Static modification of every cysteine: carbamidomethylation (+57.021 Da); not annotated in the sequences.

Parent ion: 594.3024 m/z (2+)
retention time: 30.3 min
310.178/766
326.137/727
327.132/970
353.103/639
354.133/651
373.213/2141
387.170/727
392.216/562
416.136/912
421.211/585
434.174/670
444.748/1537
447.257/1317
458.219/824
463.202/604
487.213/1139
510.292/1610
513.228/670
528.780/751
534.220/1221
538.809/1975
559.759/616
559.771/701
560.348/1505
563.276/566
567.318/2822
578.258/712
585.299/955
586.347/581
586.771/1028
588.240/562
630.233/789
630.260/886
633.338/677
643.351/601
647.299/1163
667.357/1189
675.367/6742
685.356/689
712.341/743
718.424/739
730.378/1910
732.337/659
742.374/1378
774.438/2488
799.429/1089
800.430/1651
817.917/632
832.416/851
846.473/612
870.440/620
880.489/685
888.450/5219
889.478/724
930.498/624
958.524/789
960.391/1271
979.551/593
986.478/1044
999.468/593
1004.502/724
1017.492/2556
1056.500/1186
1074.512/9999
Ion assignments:
310.18: y2+
510.29: y4+
567.32: y5+
730.38: y6+
888.45: y8+
1017.49: y9+
1074.51: y10+
458.22: b5+
392.22: y3-NH3+
870.44: y8-H2O+
999.47: y9-H2O+
1056.50: y10-H2O+
585.30: p-H2O++
421.21: int YGTV
Best candidate: IGEGTYGTVYK (prob. 99%)
Modified residues: none
Formula: C54H82N12O18
Backbone bonds with an ion: 7 of 10
Order not fixed by the main ion series: G4-T5, T8-V9, Y10-K11

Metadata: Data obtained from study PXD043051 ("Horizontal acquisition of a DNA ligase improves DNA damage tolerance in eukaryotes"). The material is from Adineta vaga. Conditions of this sample: material: whole animal soluble protein extract. For digestion, trypsin was used. Which instrument? timsTOF Pro.